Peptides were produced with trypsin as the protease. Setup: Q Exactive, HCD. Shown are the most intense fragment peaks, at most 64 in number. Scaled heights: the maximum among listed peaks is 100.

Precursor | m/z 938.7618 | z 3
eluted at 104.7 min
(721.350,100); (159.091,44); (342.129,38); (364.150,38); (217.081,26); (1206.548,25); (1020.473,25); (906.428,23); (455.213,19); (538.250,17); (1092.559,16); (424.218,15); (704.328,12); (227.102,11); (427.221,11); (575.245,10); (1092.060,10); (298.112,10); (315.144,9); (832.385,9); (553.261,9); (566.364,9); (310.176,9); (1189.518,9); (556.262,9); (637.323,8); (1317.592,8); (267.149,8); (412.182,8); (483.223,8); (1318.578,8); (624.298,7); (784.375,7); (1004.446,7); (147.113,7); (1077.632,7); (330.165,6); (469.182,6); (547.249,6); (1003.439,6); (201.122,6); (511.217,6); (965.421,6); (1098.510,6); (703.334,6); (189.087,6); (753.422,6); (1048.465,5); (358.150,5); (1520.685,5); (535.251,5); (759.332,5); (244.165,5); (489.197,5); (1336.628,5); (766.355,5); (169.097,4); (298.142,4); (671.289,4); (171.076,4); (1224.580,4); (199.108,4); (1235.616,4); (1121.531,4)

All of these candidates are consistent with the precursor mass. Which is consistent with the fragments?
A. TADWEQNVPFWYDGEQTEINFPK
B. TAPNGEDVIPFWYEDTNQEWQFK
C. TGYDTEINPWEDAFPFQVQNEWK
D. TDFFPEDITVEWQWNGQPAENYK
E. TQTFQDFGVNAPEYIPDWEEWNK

Option D, TDFFPEDITVEWQWNGQPAENYK. Number of matched b and y ions: 2 for A, 1 for B, 2 for C, 14 for D and 1 for E.

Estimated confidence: 99%
Fragment matches:
| m/z | ion |
|---|---|
| 147.113 | y(1) |
| 159.091 | W immonium |
| 169.097 | int PA |
| 189.087 | a(2) |
| 199.108 | int PE-CO |
| 201.122 | int TV |
| 217.081 | b(2) |
| 227.102 | int PE |
| 310.176 | y(2) |
| 315.144 | int WQ |
| 330.165 | int DIT |
| 342.129 | int PED |
| 358.150 | int WNG |
| 364.150 | b(3) |
| 412.182 | int PAEN |
| 424.218 | y(3) |
| 455.213 | int PEDI |
| 483.223 | a(4) |
| 489.197 | int FPED |
| 511.217 | b(4) |
| 535.251 | y(4)-H2O |
| 553.261 | y(4) |
| 556.262 | int PEDIT |
| 575.245 | int PAENY |
| 624.298 | y(5) |
| 703.334 | y(6)-H2O |
| 704.328 | y(6)-NH3 |
| 721.350 | y(6) |
| 832.385 | y(7)-NH3 |
| 906.428 | y(8) |
| 965.421 | b(8) |
| 1003.439 | y(9)-NH3 |
| 1004.446 | y(9)-NH3 13C |
| 1020.473 | y(9) |
| 1048.465 | b(9)-H2O |
| 1189.518 | y(10)-NH3 |
| 1206.548 | y(10) |
| 1317.592 | y(11)-NH3 |
| 1520.685 | y(12) |